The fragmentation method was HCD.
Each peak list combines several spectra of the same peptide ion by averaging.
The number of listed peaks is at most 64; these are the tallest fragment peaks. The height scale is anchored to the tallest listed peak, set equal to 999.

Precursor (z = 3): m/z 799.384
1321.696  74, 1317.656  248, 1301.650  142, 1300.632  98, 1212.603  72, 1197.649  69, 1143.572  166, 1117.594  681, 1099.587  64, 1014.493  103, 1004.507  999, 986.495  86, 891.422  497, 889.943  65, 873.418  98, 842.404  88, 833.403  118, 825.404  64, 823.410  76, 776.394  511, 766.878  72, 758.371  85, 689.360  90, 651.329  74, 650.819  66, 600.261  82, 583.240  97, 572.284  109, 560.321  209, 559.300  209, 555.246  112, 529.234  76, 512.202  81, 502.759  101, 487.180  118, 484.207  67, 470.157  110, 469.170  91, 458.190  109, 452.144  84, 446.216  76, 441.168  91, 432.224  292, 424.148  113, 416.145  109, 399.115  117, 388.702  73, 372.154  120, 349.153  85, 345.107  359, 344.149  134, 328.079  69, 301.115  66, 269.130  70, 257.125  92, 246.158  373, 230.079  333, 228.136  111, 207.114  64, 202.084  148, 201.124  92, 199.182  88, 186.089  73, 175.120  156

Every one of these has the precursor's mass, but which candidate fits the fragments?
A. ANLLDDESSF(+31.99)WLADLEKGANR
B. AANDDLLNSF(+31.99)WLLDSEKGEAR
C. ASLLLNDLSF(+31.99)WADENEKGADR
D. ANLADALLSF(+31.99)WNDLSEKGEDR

The peptide is AANDDLLNSF(+31.99)WLLDSEKGEAR (B).

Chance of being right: 0.99
Identified fragments: 175.120 [y1] | 186.089 [int(AN)] | 202.084 [int(NS)] | 228.136 [int(LN)] | 230.079 [int(ND)] | 246.158 [y2] | 257.125 [b3] | 301.115 [int(AND)] | 344.149 [int(DDL)] | 345.107 [int(NDD)] | 372.154 [b4] | 388.702 [y7 2+] | 416.145 [int(ANDD)] | 432.224 [y4] | 446.216 [y8 2+] | 458.190 [int(NDDL)] | 469.170 [b5-H2O] | 470.157 [b5-NH3] | 487.180 [b5] | 502.759 [y9 2+] | 559.300 [y10 2+] | 560.321 [y5] | 583.240 [b6-NH3] | 600.261 [b6] | 689.360 [y6] | 776.394 [y7] | 833.403 [y14-H2O 2+] | 842.404 [y14 2+] | 873.418 [y8-H2O] | 889.943 [y15-H2O 2+] | 891.422 [y8] | 986.495 [y9-H2O] | 1004.507 [y9] | 1099.587 [y10-H2O] | 1117.594 [y10]